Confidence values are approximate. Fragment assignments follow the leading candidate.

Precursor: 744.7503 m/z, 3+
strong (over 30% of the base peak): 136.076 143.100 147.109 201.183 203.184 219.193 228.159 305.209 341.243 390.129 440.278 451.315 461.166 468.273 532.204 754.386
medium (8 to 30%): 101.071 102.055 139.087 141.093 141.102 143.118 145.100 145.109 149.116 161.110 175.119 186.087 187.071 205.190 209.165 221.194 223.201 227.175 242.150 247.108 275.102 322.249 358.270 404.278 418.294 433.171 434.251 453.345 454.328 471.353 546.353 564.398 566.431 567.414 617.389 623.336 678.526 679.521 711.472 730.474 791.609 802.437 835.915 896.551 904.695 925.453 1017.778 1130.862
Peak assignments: imm(Q) at 101.071; imm(E) at 102.055; imm(Y) at 136.076; intact tag at 305.209; a1 at 440.278; y1 at 451.315; b1 at 468.273; y2 at 564.398; y3 at 711.472; y5 at 896.551; b6 at 925.453
Ranking:
* [iTRAQ8plex]-YPSSGELQGIGQFLK[iTRAQ8plex] | 0.90
Precursor mass error: -5.4 ppm
Intensity explained: 24%
Source protein: Allophycocyanin-B (apcD, B0JUJ7)
Precursor neutral mass: 2231.229 Da

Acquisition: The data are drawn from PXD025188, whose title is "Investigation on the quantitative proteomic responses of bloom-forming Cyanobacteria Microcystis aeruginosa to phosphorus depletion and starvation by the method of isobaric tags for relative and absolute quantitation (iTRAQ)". The material is from Microcystis aeruginosa. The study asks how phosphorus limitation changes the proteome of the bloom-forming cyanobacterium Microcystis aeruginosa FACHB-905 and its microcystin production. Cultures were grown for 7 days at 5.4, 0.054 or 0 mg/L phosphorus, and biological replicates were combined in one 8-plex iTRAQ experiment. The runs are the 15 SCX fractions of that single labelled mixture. Recorded for this sample: strain: FACHB-905; material: cells; medium: BG-11 with varied phosphorus; time: 7 days; mixed conditions: phosphorus 5.4 mg/L (2 replicates), 0.054 mg/L (3 replicates), 0 mg/L (3 replicates); fraction: SCX fraction 5. The peptides result from digestion with trypsin. Tandem mass spectra were obtained on Q Exactive HF by means of HCD fragmentation.